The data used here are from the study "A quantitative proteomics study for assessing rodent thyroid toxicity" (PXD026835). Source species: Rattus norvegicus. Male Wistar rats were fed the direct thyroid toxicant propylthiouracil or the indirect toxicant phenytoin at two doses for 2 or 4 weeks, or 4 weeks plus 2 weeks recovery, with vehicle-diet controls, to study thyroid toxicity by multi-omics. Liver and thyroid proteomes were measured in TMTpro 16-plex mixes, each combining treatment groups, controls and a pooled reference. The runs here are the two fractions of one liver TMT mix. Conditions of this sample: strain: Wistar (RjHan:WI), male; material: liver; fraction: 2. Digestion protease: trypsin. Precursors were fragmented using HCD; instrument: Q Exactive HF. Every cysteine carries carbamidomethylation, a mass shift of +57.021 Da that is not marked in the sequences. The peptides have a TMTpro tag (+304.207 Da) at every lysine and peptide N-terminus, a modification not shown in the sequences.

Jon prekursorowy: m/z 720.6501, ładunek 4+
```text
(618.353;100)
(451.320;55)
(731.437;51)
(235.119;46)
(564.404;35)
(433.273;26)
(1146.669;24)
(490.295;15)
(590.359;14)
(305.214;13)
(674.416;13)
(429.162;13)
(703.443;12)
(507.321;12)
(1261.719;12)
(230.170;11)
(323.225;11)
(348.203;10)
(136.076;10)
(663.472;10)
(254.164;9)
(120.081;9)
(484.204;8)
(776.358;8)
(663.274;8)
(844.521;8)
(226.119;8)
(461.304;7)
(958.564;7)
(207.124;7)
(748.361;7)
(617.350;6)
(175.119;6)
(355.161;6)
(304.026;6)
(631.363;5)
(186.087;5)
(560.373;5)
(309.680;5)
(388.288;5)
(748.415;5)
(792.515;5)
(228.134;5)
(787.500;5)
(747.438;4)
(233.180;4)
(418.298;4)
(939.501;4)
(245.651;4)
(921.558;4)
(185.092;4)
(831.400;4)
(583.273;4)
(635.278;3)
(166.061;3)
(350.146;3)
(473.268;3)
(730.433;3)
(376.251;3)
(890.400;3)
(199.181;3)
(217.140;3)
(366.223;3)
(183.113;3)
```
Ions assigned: 451.320 is y1 +K | 564.404 is y2 +L | 663.472 is y3 +V | 792.515 is y4 +E | 921.558 is y5 +E | 1146.669 is y7 +PQ | 747.438 is y10²⁺ +PHL | 433.273 is b1 +Q | 490.295 is b2 +G | 618.353 is b3 +Q | 731.437 is b4 +I | 844.521 is b5 +I | 958.564 is b6 +N | 473.268 is b2-NH3 | 590.359 is a3 | 703.443 is a4 | 185.092 is int. PS | 186.087 is int. GQ | 207.124 is int. PH-CO | 226.119 is int. PQ | 228.134 is int. IN | 235.119 is int. PH | 348.203 is int. PHL | 350.146 is int. DPH | 355.161 is int. PQE | 429.162 is int. PSED | 484.204 is int. PQEE | 583.273 is int. PQEEV | 663.274 is int. PSEDPH | 305.214 is intact tag
Peptide candidates:
#1 QGQIINPSEDPHLPQEEVLK [high, 99%]
Mods: only the fixed ones
Elemental formula: C115[13C]14H209N29[15N]4O40
Mass error: +0.9 ppm
Bonds covered: 13 of 19
Order not fixed by the main ion series: P7-D10, P11-L13, P14-Q15